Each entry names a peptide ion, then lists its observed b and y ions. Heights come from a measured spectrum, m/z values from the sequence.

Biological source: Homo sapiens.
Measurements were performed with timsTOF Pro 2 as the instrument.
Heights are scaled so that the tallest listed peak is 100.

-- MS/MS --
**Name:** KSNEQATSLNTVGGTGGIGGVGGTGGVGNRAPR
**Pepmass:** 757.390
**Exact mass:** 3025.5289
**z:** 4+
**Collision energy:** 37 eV
459.220  32 b4
499.310  13 y4
521.281  21 y11^2+
549.792  53 y12^2+
587.789  100 b11^2+
627.837  39 y14^2+
656.347  27 y15^2+
665.833  13 b13^2+
741.400  56 y17^2+
759.363  58 b7
769.911  56 y18^2+
846.395  14 b8
848.945  66 y20^2+
877.456  79 y21^2+
959.479  56 b9
1174.570  30 b11

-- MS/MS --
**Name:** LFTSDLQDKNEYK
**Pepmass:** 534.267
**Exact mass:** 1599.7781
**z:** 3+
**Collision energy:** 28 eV
310.176  46 y2
449.239  11 b4
462.725  21 y7^2+
519.267  100 y8^2+
553.262  68 y4
576.780  29 y9^2+
620.296  74 y10^2+
646.312  9 b11^2+
670.820  50 y11^2+
681.357  46 y5
744.354  34 y12^2+
796.384  13 y6
924.442  55 y7
1037.526  30 y8
1048.531  62 b9
1152.553  44 y9
1239.585  10 y10

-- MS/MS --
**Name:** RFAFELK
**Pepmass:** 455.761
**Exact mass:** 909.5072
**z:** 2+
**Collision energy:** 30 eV
375.214  99 b3
522.282  100 b4
607.345  34 y5
651.325  77 b5
764.409  26 b6

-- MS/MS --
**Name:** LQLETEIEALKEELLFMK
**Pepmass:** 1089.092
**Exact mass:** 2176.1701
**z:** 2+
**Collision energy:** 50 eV
278.153  83 y2
355.234  91 b3
425.222  84 y3
484.277  27 b4
538.306  29 y4
585.324  15 b5
714.367  44 b6
780.432  79 y6
1463.818  13 y12
1526.795  59 b13
1592.860  100 y13
1693.908  31 y14

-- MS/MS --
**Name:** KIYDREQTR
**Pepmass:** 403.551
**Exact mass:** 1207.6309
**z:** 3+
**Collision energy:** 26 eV
345.188  26 y5^2+
402.702  26 y6^2+
404.225  23 y3
484.233  31 y7^2+
533.268  20 y4
540.775  100 y8^2+
804.396  8 y6
967.459  25 y7

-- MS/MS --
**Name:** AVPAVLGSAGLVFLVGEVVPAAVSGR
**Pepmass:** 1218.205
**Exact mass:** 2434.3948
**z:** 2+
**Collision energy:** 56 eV
268.166  58 b3
418.241  84 y4
438.271  100 b5
489.278  34 y5
657.368  83 y7
756.436  39 y8
766.446  41 b9
936.551  17 b11
1041.569  36 y11
1140.637  45 y12
1295.772  39 b14
1394.841  33 b15
1400.790  16 y14

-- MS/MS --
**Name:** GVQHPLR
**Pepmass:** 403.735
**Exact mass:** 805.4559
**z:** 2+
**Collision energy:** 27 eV
285.156  5 b3
288.203  8 y2
385.256  100 y3
422.215  7 b4
519.267  2 b5
522.315  78 y4
632.352  9 b6
650.373  57 y5